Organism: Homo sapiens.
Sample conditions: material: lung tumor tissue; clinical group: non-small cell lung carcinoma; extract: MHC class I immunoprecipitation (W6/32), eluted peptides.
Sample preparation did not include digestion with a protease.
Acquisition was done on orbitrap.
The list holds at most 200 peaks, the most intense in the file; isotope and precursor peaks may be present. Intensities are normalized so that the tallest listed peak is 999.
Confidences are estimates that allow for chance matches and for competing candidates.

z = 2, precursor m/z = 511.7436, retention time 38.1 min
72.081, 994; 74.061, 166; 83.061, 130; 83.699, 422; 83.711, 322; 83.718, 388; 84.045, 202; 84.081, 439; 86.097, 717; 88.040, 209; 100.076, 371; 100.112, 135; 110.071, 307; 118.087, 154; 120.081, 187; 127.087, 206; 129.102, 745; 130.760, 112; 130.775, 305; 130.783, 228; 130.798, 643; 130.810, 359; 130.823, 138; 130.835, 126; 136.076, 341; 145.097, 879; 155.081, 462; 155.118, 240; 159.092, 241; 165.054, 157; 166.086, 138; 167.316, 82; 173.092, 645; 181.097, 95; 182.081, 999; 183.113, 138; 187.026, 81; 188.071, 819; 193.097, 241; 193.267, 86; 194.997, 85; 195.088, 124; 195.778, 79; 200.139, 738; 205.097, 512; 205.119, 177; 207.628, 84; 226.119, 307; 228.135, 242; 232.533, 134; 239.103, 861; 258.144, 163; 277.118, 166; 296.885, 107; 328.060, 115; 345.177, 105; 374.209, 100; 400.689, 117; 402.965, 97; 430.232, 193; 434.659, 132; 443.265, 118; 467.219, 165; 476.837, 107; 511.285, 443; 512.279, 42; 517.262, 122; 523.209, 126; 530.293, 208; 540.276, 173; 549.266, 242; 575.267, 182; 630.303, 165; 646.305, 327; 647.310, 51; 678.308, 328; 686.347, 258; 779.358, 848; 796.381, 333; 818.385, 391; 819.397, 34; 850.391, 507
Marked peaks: a2 = 145.10, y6 = 779.36, b2 = 173.09, y1 = 205.10, y7 = 850.39, b2-H2O = 155.08, imm K-NH3 = 84.08, b8 = 818.39, y5 = 678.31, b3-H2O = 226.12, y4 = 549.27, imm W = 159.09, imm E-H2O = 84.05, int(ATEK) = 430.23, imm T = 74.06, y8-H2O 2+ = 467.22, b8-H2O 2+ = 400.69, b4 = 345.18
Potential peptides: {"ATATEKSEW": "confident"}
PTMs: none
Formula: C44H67N11O17
Precursor error: +1.0 ppm
Explained intensity: 29%
Cleavages seen: 5 of 8
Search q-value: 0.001
From protein: Pleckstrin homology domain-containing family F member 2 (PLEKHF2, Q9H8W4)
Location: 114-122
Measured neutral mass: 1021.473 Da
Order not fixed by the main ion series: A1-T2, K6-E8